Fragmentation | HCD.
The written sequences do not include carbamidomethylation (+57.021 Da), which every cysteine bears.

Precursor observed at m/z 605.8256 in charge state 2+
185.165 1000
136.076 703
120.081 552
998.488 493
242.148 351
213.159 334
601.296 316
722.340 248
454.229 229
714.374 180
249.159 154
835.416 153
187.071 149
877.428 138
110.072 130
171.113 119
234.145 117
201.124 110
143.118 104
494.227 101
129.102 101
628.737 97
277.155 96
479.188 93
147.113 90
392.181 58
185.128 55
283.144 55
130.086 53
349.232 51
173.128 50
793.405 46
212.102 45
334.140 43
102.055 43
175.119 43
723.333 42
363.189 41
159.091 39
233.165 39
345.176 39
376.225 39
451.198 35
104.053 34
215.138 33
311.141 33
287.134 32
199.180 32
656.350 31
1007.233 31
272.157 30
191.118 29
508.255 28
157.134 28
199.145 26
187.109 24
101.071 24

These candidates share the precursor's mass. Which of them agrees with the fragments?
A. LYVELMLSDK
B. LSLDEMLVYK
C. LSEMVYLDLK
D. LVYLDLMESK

D, sequence LVYLDLMESK.

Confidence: 0.99
Marked peaks:
185.165  a2
136.076  imm. Y
998.488  y8
213.159  b2
722.340  y6
249.159  YL-CO internal
835.416  y7
234.145  y2
494.227  y4
129.102  y1-H2O
277.155  YL internal
147.113  y1
392.181  YLD internal
130.086  y1-NH3
102.055  imm. E
363.189  y3
345.176  y3-H2O
376.225  b3
104.053  imm. M